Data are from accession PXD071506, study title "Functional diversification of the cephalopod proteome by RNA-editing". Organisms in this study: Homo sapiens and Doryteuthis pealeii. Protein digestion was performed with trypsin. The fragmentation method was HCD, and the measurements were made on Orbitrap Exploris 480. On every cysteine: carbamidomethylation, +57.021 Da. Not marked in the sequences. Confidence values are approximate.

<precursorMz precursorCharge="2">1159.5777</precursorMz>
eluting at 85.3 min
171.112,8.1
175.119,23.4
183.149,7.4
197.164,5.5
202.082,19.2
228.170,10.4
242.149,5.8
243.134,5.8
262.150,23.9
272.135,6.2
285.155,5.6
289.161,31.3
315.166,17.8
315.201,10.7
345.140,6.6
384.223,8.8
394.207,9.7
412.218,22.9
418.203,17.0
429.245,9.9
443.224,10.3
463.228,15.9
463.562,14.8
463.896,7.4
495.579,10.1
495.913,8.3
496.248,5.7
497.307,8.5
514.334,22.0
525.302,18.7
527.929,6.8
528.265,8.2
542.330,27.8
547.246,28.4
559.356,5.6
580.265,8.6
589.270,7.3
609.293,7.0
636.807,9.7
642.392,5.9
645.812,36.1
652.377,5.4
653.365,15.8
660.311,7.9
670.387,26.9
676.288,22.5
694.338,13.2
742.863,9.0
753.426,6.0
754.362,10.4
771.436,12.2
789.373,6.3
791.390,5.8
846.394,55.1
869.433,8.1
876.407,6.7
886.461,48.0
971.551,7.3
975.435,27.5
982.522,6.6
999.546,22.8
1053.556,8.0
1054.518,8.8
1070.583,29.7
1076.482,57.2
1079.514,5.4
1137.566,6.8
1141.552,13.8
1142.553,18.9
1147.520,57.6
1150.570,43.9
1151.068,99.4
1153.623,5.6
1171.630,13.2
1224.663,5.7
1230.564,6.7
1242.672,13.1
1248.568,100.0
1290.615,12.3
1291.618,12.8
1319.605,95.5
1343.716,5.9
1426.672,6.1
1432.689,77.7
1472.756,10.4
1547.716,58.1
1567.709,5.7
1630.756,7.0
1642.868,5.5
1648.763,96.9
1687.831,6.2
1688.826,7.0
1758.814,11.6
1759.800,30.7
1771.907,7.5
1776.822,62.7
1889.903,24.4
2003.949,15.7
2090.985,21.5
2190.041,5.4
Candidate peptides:
1) KVSNLQTDLATATEGLEEENR | 0.99
Modified residues: none
Chemical formula: C95H160N28O39
Calculated monoisotopic mass: 2317.1397 Da
Bond coverage: 20 of 20
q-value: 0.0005
Residues whose order the peaks leave open: none
Fragment annotation: 171.112 internal GL, 175.119 y1, 202.082 internal SN, 228.170 b2, 242.149 internal LQ, 243.134 internal LE, 272.135 y2-NH3, 289.161 y2, 315.166 internal SNL, 315.201 b3, 345.140 internal QTD, 412.218 b4-NH3, 418.203 y3, 429.245 b4, 443.224 internal SNLQ, 514.334 a5, 525.302 b5-NH3, 542.330 b5, 547.246 y4, 642.392 a6, 652.377 b6-H2O, 653.365 b6-NH3, 660.311 y12++, 670.387 b6, 676.288 y5, 753.426 b7-H2O, 771.436 b7, 789.373 y6, 846.394 y7, 869.433 b8-NH3, 886.461 b8, 971.551 a9, 975.435 y8, 982.522 b9-NH3, 999.546 b9, 1053.556 b10-NH3, 1070.583 b10, 1076.482 y9, 1147.520 y10, 1150.570 precursor-H2O++, 1151.068 precursor-NH3++, 1153.623 b11-H2O, 1171.630 b11, 1224.663 b12-H2O, 1230.564 y11-H2O, 1242.672 b12, 1248.568 y11, 1319.605 y12, 1343.716 b13, 1432.689 y13, 1472.756 b14, 1547.716 y14, 1630.756 y15-H2O, 1642.868 b16, 1648.763 y15, 1758.814 y16-H2O, 1759.800 y16-NH3, 1771.907 b17, 1776.822 y16, 1889.903 y17, 2003.949 y18, 2090.985 y19, 2190.041 y20